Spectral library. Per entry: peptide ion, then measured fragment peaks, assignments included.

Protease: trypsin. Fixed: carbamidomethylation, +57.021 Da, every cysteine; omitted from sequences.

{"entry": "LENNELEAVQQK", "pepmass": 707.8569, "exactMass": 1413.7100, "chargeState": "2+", "m_z": [84.048, 84.085, 86.099, 101.074, 102.059, 129.070, 129.107, 147.117, 184.071, 197.131, 201.084, 211.117, 212.068, 215.141, 216.100, 226.081, 228.137, 229.093, 239.115, 239.151, 240.137, 243.135, 244.094, 257.121, 257.160, 258.143, 258.157, 275.174, 278.076, 314.175, 322.124, 323.101, 324.087, 340.135, 341.097, 341.115, 354.167, 357.185, 358.135, 368.192, 369.181, 385.211, 385.232, 386.191, 386.207, 391.153, 403.238, 407.118, 409.176, 426.199, 471.215, 502.294, 520.199, 537.231, 555.238, 573.325, 573.360, 600.254, 684.358, 702.361, 702.397, 815.452, 926.466, 944.503], "relInt": [256, 182, 819, 193, 288, 165, 180, 165, 195, 180, 200, 257, 303, 999, 165, 286, 178, 303, 363, 195, 272, 971, 408, 365, 349, 471, 378, 410, 180, 469, 165, 165, 345, 391, 196, 274, 211, 165, 572, 336, 288, 590, 364, 606, 911, 181, 211, 196, 238, 211, 274, 410, 197, 317, 254, 532, 213, 193, 423, 575, 305, 531, 178, 166], "label": ["", "", "Imm-L/I", "", "", "", "", "", "", "", "", "", "", "a(2)", "", "", "", "", "", "", "", "b(2)", "", "", "y(2)-H2O", "y(2)-NH3", "", "y(2)", "", "", "", "", "", "", "", "", "", "", "int(ENN)", "", "", "", "", "", "y(3)-NH3", "", "", "", "", "", "b(4)", "y(4)", "", "", "", "y(5)", "", "b(5)", "y(6)-H2O", "y(6)", "", "y(7)", "", "y(8)"]}
Match confidence: 99%